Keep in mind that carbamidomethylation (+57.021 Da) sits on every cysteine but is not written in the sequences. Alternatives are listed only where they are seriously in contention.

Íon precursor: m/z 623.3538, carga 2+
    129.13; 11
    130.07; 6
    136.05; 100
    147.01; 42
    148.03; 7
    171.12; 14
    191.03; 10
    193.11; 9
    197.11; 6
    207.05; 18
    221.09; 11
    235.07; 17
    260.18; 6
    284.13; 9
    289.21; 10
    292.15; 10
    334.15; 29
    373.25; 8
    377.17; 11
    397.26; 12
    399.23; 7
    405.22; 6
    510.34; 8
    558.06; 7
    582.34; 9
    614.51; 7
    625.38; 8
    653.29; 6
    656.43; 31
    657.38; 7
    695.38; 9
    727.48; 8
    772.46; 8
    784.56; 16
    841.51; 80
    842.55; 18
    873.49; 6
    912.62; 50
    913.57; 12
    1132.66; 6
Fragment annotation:
- 129.13: y1-H2O
- 136.05: Imm-Y
- 147.01: y1
- 171.12: b2
- 260.18: y2
- 334.15: b3
- 373.25: y3
- 377.17: a4
- 405.22: b4
- 614.51: precursor-H2O^2
- 656.43: y5
- 657.38: y5 13C
- 727.48: y6
- 784.56: y7
- 841.51: y8
- 842.55: y8 13C
- 873.49: b9
- 912.62: y9
- 913.57: y9 13C
- 1132.66: y11
Candidate peptides: {"IGYAGGAPWLIK": "confident, 98%"}
Monoisotopic mass: 1244.6917 Da; Precursor mass error: +1.0 ppm; Explained intensity: 71%; Cleavages seen: 10 of 11; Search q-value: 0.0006; Measured neutral mass: 1244.693 Da; Residues whose order the peaks leave open: P8-W9

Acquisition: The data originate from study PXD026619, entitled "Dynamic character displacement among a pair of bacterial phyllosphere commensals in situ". Species in the dataset: Rhizobium sp. Leaf68 and Sphingomonas sp. Leaf257. Cell pellets lysed in urea with sonication, reduced, alkylated, trypsin digested, C18 desalted; analysed by nanoUPLC on Orbitrap Fusion Tribrid, 3% ACN/0.1% FA resolubilization. Cleavage enzyme: trypsin. Note that the data were acquired on Orbitrap Fusion with HCD fragmentation. Fragments were measured at unit resolution, so match them within 0.5 m/z.